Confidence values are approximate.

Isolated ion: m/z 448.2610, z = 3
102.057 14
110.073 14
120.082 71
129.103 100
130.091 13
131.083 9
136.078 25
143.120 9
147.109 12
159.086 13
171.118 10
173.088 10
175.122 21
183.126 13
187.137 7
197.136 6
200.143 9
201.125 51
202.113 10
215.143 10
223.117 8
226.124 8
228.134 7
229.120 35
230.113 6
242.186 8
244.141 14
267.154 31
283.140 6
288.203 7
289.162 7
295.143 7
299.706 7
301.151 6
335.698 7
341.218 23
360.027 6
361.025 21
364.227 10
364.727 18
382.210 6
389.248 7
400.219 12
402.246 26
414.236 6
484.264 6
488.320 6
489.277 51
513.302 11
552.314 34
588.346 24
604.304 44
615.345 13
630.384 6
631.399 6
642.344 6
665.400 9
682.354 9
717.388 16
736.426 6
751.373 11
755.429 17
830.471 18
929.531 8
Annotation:
175.122: y1
288.203: y2
402.246: y3
489.277: y4
588.346: y5
717.388: y6
830.471: y7
615.345: y11(2+)
414.236: b4
513.302: b5
755.429: b7
143.120: a2
301.151: internal GDK
400.219: internal GDKV
Assignment: LGDKVLEVSNLR
Estimated confidence: 99%
Theoretical neutral mass: 1341.7616 Da | Precursor error: -0.3 ppm | Bonds covered: 9 of 11 | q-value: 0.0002 | Observed mass: 1341.761 Da

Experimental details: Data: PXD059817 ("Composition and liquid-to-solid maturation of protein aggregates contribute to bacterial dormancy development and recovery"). Organism(s): Escherichia coli. The sample: material: cells; extract: insoluble protein aggregates (detergent-washed pellet). The proteins underwent trypsin digestion. MS used: Q Exactive HF.